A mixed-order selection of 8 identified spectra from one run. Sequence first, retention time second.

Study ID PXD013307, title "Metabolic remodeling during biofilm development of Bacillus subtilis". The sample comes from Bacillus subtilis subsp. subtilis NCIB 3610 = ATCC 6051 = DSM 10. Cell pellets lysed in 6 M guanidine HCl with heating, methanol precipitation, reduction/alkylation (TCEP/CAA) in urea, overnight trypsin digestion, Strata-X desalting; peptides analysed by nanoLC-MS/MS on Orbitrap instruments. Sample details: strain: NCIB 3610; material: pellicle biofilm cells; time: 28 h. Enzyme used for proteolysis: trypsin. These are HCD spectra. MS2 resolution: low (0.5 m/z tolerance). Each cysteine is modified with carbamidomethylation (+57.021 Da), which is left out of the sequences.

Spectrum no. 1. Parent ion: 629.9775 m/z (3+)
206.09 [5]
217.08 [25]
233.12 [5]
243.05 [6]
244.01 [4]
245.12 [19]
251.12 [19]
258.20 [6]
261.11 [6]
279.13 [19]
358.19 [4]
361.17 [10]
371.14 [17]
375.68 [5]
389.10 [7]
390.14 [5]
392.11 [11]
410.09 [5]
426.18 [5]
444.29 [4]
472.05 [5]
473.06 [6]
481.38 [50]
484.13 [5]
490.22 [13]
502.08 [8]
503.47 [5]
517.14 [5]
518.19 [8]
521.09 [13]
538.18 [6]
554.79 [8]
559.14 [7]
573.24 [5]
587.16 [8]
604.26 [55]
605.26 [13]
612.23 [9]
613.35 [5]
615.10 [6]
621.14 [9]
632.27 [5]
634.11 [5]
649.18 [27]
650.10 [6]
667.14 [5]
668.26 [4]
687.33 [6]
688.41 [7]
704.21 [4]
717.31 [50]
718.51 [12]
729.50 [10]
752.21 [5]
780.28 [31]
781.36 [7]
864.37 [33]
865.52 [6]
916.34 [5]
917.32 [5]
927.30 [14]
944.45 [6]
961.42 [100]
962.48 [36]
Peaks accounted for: 361.17 y3 +SVR | 490.22 y4 +E | 604.26 y5 +N | 717.31 y6 +I | 864.37 y7 +F | 961.42 y8 +P | 481.38 y8 2+ | 554.79 y9 2+ +F | 279.13 b2 +MF | 392.11 b3 +I | 521.09 b4 +E | 649.18 b5 +Q | 780.28 b6 +M | 927.30 b7 +F | 587.16 y5-NH3 | 944.45 y8-NH3 | 632.27 b5-NH3 | 251.12 a2 | 605.26 y5 13C | 650.10 b5 13C | 781.36 b6 13C | 865.52 y7 13C | 962.48 y8 13C
Peptide call: MFIEQMFPFINESVR
ID confidence: secure
tR = 65.9 min

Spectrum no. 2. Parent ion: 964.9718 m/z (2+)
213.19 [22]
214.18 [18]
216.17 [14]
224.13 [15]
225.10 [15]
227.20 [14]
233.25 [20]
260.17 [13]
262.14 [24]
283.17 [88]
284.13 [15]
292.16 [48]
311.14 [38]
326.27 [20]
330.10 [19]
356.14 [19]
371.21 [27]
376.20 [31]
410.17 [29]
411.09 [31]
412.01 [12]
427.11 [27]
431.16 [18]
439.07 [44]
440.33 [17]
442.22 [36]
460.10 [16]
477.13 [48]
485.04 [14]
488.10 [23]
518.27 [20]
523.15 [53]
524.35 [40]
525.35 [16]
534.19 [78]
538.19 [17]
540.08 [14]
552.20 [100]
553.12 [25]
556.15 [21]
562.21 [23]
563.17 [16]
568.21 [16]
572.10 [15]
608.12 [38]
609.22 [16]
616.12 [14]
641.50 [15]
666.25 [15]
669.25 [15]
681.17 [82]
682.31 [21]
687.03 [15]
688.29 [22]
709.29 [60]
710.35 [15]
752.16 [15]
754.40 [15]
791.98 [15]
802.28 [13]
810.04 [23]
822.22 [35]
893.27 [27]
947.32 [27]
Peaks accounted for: 262.14 y2 +DK | 376.20 y3 +N | 477.13 y4 +T | 608.12 y5 +M | 709.29 y6 +T | 822.22 y7 +L | 893.27 y8 +A | 810.04 y14 2+ | 311.14 b2 +FY | 439.07 b3 +K | 552.20 b4 +I | 681.17 b5 +E | 460.10 y4-NH3 | 534.19 b4-H2O | 283.17 a2 | 411.09 a3 | 553.12 b4 13C | 609.22 y5 13C | 682.31 b5 13C | 710.35 y6 13C
Peptide call: FYKIEPEEALTMTNDK
ID confidence: secure
tR = 40.8 min

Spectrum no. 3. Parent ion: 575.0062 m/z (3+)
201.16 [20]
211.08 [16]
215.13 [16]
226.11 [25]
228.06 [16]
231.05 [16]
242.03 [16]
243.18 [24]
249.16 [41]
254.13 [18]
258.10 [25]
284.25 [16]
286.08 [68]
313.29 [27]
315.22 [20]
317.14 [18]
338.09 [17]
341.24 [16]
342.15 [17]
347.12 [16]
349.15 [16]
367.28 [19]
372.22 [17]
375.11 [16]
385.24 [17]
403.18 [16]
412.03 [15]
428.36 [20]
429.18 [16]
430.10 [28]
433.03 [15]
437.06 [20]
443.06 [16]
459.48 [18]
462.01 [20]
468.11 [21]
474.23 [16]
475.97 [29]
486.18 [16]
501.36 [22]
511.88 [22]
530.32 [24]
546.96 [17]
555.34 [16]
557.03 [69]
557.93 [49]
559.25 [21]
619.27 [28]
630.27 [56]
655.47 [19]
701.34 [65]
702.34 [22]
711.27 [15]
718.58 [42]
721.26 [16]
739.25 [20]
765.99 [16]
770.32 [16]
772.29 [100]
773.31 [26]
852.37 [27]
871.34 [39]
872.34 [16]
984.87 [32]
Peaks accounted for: 317.14 y3 +GIK | 430.10 y4 +L | 559.25 y5 +E | 630.27 y6 +A | 701.34 y7 +A | 772.29 y8 +A | 871.34 y9 +V | 619.27 y13 2+ | 286.08 b3 +DGL | 486.18 b5 +LS | 739.25 b8 +PGV | 852.37 b9 +L | 511.88 b11 2+ +VA | 468.11 b5-H2O | 721.26 b8-H2O | 702.34 y7 13C | 773.31 y8 13C | 872.34 y9 13C
Peptide call: DGLLSPGVLVAAAELGIK
ID confidence: secure
tR = 68.5 min

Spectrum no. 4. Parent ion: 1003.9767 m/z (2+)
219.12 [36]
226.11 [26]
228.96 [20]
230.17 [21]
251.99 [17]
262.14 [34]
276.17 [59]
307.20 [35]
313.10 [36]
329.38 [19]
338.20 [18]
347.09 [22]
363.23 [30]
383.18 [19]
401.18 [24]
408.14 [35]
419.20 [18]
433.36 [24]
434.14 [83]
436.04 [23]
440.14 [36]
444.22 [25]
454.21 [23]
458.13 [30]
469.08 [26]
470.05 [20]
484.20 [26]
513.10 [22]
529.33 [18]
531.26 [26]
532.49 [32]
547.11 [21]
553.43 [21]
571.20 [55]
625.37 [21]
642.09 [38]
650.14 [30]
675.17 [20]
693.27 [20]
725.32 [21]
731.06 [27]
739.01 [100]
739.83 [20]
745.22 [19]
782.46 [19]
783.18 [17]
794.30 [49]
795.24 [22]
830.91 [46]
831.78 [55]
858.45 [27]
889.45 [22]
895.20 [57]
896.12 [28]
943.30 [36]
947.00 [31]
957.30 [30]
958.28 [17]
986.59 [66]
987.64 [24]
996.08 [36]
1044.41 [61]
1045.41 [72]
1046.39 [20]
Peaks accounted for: 338.20 y2 +YR | 469.08 y3 +M | 693.27 y5 +SH | 794.30 y6 +T | 957.30 y7 +Y | 1044.41 y8 +S | 739.01 y12 2+ | 830.91 y14 2+ +PS | 895.20 y15 2+ +K | 219.12 b2 +AF | 347.09 b3 +K | 444.22 b4 +P | 531.26 b5 +S | 675.17 y5-H2O | 513.10 b5-H2O | 782.46 b8-H2O or y13 2+ | 795.24 y6 13C | 958.28 y7 13C
Peptide call: AFKPSPTAYSYTSHMYR
ID confidence: secure
tR = 30.6 min

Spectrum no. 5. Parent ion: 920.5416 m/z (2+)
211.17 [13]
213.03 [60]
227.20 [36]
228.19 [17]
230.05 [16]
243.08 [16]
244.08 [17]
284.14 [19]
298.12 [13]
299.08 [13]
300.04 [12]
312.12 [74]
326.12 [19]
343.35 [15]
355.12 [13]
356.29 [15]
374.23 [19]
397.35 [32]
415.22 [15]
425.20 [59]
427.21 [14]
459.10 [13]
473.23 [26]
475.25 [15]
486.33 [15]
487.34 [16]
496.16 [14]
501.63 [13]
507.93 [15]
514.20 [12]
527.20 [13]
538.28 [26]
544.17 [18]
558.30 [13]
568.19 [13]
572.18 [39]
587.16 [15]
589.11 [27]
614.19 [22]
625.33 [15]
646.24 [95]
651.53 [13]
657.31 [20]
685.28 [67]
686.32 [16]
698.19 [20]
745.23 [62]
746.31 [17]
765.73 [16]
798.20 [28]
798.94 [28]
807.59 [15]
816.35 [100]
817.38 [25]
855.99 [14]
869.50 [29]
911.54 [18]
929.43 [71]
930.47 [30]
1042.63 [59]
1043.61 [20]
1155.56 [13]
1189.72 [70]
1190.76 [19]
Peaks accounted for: 475.25 y4 | 589.11 y5 +N | 646.24 y6 +G | 745.23 y7 +V | 816.35 y8 +A | 929.43 y9 +I | 1042.63 y10 +L | 1189.72 y11 +F | 807.59 y15 2+ | 227.20 b2 +LI | 538.28 b5 +PDV | 651.53 b6 +L | 746.31 y7 13C | 817.38 y8 13C | 930.47 y9 13C | 1043.61 y10 13C | 1190.76 y11 13C
Peptide call: LIPDVLFLIAVGNNSVR
ID confidence: secure
tR = 70.5 min

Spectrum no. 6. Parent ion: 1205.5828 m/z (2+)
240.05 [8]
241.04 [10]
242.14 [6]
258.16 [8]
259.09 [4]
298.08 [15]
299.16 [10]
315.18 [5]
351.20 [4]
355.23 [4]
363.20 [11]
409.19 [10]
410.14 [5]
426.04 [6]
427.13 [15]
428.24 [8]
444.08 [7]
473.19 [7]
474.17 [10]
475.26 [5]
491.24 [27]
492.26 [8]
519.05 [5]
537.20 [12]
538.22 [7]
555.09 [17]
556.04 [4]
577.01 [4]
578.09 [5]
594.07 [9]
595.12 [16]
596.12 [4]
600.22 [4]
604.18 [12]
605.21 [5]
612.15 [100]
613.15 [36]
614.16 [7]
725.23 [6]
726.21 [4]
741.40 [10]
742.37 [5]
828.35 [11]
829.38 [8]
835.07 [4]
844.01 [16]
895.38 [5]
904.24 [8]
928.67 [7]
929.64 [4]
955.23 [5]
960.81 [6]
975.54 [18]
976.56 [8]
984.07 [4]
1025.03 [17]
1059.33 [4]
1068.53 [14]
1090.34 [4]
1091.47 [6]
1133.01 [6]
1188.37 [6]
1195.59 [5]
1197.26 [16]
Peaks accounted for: 363.20 y3 +SEK | 491.24 y4 +Q | 741.40 y6 +HI | 828.35 y7 +S | 975.54 y8 +F | 298.08 b3 +(pyro)-QGE | 427.13 b4 +E | 555.09 b5 +Q | 612.15 b6 +G | 725.23 b7 +L | 258.16 y2-H2O | 473.19 y4-H2O | 474.17 y4-NH3 | 409.19 b4-H2O | 537.20 b5-H2O | 594.07 b6-H2O | 595.12 b6-NH3 | 604.18 y5 or b12 2+ | 492.26 y4 13C | 556.04 b5 13C | 596.12 b6-NH3 13C | 613.15 b6 13C | 742.37 y6 13C | 976.56 y8 13C
Peptide call: (pyro)-QGEEQGLKPAADLDFSHIQSEK
ID confidence: secure
tR = 40.0 min

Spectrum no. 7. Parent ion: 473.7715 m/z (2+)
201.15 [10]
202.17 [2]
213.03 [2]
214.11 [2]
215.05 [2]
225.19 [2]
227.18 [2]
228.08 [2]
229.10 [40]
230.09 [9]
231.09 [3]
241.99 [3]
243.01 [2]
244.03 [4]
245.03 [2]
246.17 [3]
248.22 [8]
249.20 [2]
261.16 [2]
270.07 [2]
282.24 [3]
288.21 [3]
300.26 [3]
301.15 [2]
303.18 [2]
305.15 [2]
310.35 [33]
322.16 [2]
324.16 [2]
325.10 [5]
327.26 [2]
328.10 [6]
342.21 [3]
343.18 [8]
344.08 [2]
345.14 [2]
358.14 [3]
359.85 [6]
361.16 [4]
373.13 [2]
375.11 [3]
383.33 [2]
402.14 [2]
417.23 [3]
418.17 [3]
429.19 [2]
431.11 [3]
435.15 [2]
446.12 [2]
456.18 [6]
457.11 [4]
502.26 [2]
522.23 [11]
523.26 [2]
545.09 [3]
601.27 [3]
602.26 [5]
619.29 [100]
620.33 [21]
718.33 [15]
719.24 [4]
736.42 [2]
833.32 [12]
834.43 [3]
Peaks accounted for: 322.16 y2 +FR | 435.15 y3 +L | 522.23 y4 +S | 619.29 y5 +P | 310.35 y5 2+ | 718.33 y6 +V | 833.32 y7 +D | 229.10 b2 +LD | 328.10 b3 +V | 601.27 y5-H2O | 602.26 y5-NH3 | 201.15 a2 | 523.26 y4 13C | 620.33 y5 13C | 719.24 y6 13C | 834.43 y7 13C
Peptide call: LDVPSLFR
ID confidence: secure
tR = 48.7 min

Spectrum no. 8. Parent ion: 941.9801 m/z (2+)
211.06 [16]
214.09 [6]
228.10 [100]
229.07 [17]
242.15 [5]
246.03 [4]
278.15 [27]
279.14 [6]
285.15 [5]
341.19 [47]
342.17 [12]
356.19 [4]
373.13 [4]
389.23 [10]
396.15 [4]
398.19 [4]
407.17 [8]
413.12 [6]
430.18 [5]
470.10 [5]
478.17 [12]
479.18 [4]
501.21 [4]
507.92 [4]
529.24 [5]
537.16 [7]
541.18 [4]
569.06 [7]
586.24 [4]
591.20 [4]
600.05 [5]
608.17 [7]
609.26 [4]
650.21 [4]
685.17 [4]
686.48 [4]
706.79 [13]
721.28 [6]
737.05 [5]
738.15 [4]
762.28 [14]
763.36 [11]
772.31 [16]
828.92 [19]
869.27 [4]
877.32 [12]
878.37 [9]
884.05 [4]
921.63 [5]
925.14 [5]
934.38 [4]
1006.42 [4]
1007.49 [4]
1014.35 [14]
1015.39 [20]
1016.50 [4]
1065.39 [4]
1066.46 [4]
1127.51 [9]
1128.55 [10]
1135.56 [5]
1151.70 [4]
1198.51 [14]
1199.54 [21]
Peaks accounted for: 278.15 y2 +MK | 407.17 y3 +E | 478.17 y4 +A | 591.20 y5 +I | 762.28 y7 +GN | 877.32 y8 +D | 1014.35 y9 +H | 1127.51 y10 +L | 1198.51 y11 +A | 706.79 y14 2+ +GGV | 772.31 y15 2+ +M | 228.10 b2 +VQ | 341.19 b3 +L | 529.24 b5 +MG | 586.24 b6 +G | 1006.42 b10 | 389.23 y3-H2O | 211.06 b2-NH3 | 501.21 a5 | 479.18 y4 13C
Peptide call: VQLMGGVALHDGNIAEMK
ID confidence: secure
tR = 41.7 min